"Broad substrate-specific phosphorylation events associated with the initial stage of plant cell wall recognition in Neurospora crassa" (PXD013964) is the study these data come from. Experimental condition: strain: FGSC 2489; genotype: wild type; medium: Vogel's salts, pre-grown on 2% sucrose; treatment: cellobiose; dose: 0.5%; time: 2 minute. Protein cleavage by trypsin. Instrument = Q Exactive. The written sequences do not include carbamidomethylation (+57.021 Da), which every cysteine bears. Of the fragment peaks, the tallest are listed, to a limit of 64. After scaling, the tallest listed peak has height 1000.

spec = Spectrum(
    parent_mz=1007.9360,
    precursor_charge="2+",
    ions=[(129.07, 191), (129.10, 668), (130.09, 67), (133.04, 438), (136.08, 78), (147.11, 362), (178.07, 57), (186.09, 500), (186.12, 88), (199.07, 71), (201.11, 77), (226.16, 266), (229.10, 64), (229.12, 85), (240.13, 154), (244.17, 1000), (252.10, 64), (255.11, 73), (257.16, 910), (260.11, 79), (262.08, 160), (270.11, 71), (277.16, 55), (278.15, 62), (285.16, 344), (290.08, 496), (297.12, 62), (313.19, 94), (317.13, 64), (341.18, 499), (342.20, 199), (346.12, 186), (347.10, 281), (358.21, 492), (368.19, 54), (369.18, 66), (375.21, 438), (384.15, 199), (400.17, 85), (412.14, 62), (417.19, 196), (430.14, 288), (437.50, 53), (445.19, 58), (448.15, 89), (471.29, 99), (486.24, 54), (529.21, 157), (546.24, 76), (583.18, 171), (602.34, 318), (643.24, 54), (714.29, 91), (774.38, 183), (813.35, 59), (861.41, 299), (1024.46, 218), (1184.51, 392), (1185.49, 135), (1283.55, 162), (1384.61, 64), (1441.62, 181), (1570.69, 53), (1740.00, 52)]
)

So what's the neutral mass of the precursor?
2013.857 Da, obtained as 2 × (m/z − 1.00728).

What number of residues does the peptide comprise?
19 residues in total.

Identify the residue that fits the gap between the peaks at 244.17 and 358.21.
Spacing 114.04 -> asparagine (N), residue mass 114.04.

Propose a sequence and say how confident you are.
- AGGVCEGTVCYSGDMLNPK (99%)

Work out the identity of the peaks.
  147.11 y1
  244.17 y2
  358.21 y3
  471.29 y4
  602.34 y5
  774.38 y7
  861.41 y8
  1184.51 y10
  1384.61 y12
  1570.69 y14
  129.07 b2
  186.09 b3
  285.16 b4
  445.19 b5
  129.10 y1-H2O
  130.09 y1-NH3
  226.16 y2-H2O
  341.18 y3-NH3
  714.29 b8-H2O
  813.35 b9-H2O
  257.16 a4
  417.19 a5
  260.11 int. VC
  262.08 int. CE-CO
  290.08 int. CE
  317.13 int. GVC
  347.10 int. CEG
  448.15 int. CEGT
  133.04 immonium C(cam)
  136.08 immonium Y

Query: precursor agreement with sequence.
Taking 1007.9370 as the calculated m/z, the error equals -1.0 ppm.

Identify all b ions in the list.
b2, b3, b4 and b5.

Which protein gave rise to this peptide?
Pyruvate carboxylase (suc, Q7SHV6), residues 708 to 726.